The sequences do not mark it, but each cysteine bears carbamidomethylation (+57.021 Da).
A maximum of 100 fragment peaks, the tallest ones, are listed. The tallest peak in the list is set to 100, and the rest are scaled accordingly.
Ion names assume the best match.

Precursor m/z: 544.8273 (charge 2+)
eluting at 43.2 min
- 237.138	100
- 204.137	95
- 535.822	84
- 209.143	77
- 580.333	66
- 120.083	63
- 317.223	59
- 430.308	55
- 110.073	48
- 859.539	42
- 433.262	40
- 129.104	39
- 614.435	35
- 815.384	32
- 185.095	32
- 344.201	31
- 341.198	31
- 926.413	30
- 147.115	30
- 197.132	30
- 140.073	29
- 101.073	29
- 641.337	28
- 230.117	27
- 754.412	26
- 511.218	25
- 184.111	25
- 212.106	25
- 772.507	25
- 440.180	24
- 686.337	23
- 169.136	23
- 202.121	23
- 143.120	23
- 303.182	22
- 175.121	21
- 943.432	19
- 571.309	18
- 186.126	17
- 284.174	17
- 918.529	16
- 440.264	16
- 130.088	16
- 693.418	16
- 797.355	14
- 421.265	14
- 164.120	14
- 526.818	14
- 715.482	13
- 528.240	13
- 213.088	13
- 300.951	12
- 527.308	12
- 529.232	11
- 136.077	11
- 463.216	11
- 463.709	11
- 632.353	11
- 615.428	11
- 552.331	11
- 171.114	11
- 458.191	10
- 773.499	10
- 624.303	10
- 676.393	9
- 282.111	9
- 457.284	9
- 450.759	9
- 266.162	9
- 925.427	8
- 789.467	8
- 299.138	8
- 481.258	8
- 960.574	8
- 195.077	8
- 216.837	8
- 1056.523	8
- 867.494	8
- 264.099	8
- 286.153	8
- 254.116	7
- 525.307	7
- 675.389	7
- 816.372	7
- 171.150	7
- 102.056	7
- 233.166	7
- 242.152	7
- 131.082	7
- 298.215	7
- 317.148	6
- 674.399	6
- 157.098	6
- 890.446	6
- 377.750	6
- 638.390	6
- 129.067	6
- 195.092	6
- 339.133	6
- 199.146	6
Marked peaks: 101.073 -> a1; 129.104 -> y1-H2O; 130.088 -> y1-NH3; 147.115 -> y1; 186.126 -> y2-H2O; 202.121 -> a2; 204.137 -> y2; 212.106 -> b2-H2O; 213.088 -> b2-NH3; 230.117 -> b2; 298.215 -> int. AIL; 299.138 -> b3-H2O; 317.148 -> b3; 317.223 -> y3; 377.750 -> y8-H2O^2+; 421.265 -> y9-H2O^2+; 430.308 -> y4; 458.191 -> b5-NH3; 529.232 -> b6-NH3; 535.822 -> p-H2O^2+; 614.435 -> y6; 641.337 -> b7-H2O; 715.482 -> y7; 772.507 -> y8; 859.539 -> y9
Call: QTSGTAILLGK
Estimated confidence: confident, 99%
PTMs: none; Theoretical neutral mass: 1087.6237 Da; Precursor mass error: +15.0 ppm; Share of listed intensity explained: 35%; Cleavages seen: 8 of 10; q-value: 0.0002; Source protein: ABC transporter ATP-binding protein (BTBSAS_90116, A0A1D2LPR8); Location: 58-68

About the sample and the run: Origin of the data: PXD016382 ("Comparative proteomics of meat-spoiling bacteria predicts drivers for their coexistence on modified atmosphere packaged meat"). Experimental condition: material: bacterial cells; medium: meat simulation medium; time: exponential growth phase. The protease here was trypsin. Mass spectrometer Q Exactive HF-X, fragmentation HCD.